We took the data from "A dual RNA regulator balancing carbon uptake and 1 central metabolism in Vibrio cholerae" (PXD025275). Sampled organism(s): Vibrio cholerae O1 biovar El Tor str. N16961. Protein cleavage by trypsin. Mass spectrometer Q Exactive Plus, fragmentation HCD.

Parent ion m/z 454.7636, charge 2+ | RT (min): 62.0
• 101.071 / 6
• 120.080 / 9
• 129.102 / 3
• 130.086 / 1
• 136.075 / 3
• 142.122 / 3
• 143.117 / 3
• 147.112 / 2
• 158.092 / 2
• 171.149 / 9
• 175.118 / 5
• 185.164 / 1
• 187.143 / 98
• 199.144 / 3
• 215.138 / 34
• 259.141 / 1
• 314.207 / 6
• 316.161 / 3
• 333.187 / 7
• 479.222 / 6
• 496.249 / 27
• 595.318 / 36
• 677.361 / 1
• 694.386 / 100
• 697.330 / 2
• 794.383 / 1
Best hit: TIVVYGTR
Est. probability: 0.99
Chemical formula: C41H69N11O12; Calculated monoisotopic mass: 907.5127 Da; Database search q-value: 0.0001; Species: Vibrio cholerae; Neutral mass: 907.513 Da
Ion assignments:
* 694.39 = y6
* 187.14 = a2
* 595.32 = y5
* 215.14 = b2
* 496.25 = y4
* 171.15 = internal VV-CO
* 333.19 = y3
* 314.21 = b3
* 479.22 = y4-NH3
* 175.12 = y1
* 136.08 = immonium Y
* 316.16 = y3-NH3
* 199.14 = internal VV
* 158.09 = y1-NH3
* 259.14 = y2-NH3
* 677.36 = y6-NH3